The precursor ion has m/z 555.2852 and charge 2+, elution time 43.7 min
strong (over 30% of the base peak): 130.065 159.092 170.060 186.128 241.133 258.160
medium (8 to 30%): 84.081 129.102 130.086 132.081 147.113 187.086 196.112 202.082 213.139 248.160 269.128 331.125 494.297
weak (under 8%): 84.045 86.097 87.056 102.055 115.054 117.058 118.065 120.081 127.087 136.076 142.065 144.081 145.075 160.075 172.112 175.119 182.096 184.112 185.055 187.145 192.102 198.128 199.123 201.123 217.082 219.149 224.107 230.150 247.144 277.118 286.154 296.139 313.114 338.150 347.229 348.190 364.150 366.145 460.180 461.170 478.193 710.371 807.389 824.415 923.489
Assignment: WVNSEFVTK [99%]
Mods: none
Monoisotopic mass: 1108.5553 Da
Precursor error: +0.5 ppm
Explained intensity: 41%
Backbone bonds with an ion: 7 of 8
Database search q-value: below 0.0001
Protein match: CTP synthase (pyrG, A0A0B6AQC6)
Precursor neutral mass: 1108.556 Da
Matched peaks:
* 159.092 = imm. W
* 258.160 = a2
* 129.102 = y1-H2O
* 248.160 = y2
* 84.081 = imm. K-NH3
* 147.113 = y1
* 130.086 = y1-NH3
* 331.125 = internal NSE
* 494.297 = y4
* 120.081 = imm. F
* 824.415 = y7
* 286.154 = b2
* 347.229 = y3
* 230.150 = y2-H2O
* 478.193 = internal NSEF
* 364.150 = internal SEF
* 710.371 = y6
* 84.045 = imm. E-H2O
* 807.389 = y7-NH3
* 313.114 = internal NSE-H2O
* 102.055 = imm. E
* 87.056 = imm. N
* 348.190 = internal FVT
* 923.489 = y8

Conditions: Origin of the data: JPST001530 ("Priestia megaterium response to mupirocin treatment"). Sample source (organism): Priestia megaterium NBRC 15308 = ATCC 14581. The study examines the expression of two isoleucyl-tRNA synthetase genes (ileS1, constitutive; ileS2, stress-induced and conferring mupirocin resistance) in Priestia megaterium. Cells were grown under control conditions and with mupirocin, and their proteomes were analysed. Conditions of this sample: strain: NBRC 15308 (ATCC 14581). Proteolytic enzyme: trypsin. These spectra were measured on Q Exactive.